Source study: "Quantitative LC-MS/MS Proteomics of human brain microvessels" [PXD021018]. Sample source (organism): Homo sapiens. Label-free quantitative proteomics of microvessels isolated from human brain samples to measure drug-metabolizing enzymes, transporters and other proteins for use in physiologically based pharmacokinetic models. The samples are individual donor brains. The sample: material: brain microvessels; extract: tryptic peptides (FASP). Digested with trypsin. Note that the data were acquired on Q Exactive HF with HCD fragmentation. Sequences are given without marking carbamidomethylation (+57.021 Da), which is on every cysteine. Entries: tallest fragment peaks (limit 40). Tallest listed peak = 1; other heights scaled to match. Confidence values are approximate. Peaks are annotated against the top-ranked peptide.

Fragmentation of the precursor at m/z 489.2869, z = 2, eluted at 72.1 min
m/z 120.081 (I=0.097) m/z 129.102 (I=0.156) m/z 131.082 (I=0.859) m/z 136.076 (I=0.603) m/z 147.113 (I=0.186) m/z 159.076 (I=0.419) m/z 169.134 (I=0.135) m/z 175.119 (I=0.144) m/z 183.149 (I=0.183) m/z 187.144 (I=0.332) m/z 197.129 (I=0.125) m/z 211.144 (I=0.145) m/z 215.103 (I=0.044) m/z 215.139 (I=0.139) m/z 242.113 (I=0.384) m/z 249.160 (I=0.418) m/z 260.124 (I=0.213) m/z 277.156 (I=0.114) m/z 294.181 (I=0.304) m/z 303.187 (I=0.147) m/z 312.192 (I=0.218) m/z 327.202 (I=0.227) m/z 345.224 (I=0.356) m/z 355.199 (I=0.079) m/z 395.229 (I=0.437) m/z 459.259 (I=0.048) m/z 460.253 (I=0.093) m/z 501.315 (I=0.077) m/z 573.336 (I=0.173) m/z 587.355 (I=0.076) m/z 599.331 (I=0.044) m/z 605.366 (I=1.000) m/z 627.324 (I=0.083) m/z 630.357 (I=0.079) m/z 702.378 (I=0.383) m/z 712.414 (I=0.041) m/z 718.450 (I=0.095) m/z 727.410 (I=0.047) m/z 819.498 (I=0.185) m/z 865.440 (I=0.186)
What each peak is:
147.113 y1 +K
294.181 y2 +F
395.229 y3 +T
605.366 y5 +PI
303.187 y5^2
718.450 y6 +L
819.498 y7 +T
159.076 b2 +SA
260.124 b3 +T
129.102 y1-H2O
277.156 y2-NH3
587.355 y5-H2O
242.113 b3-H2O
355.199 b4-H2O
131.082 a2
183.149 int. LP-CO
187.144 int. TL-CO
197.129 int. TL-H2O
211.144 int. LP
215.139 int. TL
312.192 int. TLP
459.259 int. PITF
120.081 F immonium
Candidate: SATLPITFK
Confidence in the match: high, 99%
Close rivals: none
Modifications: none | Chemical formula: C46H76N10O13 | Calculated monoisotopic mass: 976.5593 Da | Precursor mass error: -0.1 ppm | Bond coverage: 6 of 8 | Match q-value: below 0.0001 | Precursor neutral mass: 976.559 Da | Residues whose order the peaks leave open: S1-A2, P5-I6